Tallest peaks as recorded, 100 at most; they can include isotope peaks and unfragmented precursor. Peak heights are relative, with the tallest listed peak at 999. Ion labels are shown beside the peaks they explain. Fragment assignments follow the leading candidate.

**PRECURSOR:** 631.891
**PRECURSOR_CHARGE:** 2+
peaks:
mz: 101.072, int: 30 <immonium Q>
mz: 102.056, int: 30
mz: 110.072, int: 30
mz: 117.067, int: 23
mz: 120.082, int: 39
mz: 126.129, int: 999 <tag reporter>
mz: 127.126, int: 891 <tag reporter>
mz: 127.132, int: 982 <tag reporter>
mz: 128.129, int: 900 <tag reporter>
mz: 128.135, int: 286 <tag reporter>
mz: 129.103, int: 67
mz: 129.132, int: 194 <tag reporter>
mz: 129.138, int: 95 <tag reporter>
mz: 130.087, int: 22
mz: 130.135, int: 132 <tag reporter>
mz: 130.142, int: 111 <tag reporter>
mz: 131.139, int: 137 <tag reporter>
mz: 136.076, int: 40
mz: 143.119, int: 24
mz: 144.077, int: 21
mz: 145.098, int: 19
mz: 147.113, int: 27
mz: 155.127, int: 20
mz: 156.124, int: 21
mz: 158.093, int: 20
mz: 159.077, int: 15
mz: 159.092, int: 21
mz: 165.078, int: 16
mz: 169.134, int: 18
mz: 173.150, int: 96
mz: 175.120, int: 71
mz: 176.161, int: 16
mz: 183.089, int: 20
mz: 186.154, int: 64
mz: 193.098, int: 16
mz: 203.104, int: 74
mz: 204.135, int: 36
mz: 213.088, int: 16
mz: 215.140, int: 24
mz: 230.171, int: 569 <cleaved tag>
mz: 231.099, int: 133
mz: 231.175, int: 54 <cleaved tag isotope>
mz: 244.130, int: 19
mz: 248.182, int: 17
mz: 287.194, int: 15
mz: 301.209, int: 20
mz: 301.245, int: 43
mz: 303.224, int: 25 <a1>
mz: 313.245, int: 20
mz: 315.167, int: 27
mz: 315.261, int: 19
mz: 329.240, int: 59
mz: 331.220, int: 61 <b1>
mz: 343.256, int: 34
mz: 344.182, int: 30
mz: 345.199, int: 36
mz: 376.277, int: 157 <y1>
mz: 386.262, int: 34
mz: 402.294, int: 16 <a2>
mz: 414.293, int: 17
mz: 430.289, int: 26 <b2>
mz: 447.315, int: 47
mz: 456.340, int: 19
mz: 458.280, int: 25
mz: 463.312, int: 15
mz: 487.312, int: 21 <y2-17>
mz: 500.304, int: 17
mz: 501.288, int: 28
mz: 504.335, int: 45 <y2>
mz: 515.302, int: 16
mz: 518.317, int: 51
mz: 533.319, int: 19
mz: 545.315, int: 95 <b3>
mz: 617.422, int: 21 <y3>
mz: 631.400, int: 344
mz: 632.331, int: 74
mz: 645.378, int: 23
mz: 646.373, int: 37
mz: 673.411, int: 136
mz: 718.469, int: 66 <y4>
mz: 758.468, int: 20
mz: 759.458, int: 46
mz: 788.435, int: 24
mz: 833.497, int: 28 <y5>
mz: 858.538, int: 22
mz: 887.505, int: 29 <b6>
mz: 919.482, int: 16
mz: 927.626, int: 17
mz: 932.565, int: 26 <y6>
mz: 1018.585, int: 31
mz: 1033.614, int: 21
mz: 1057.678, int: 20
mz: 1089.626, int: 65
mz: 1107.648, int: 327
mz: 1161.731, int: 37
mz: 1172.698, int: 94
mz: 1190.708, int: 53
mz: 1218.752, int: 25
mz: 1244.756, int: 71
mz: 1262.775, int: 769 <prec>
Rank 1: [TMT6plex]-TVDTLQK[TMT6plex]
Estimated probability: 0.90
Modified residues: a TMT 6/10/11-plex tag on the N-terminus and a TMT 6/10/11-plex tag on K7 | Molecular formula: C50[13C]8H101N11[15N]2O17 | Calculated monoisotopic mass: 1261.7647 Da | Explained intensity: 68% | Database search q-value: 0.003 | Source protein: Cell division coordinator CpoB (cpoB, Q0K7W7) | Specificity: one end was not made by the enzyme | Stretches of unproven order: none

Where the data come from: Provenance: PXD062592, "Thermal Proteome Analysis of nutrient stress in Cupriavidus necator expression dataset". The sample originates from Cupriavidus necator H16. Recorded for this sample: strain: H16; material: cells. The sample was digested using trypsin. Recorded on Q Exactive. Charge deconvolution was applied to those fragments whose charge was readable.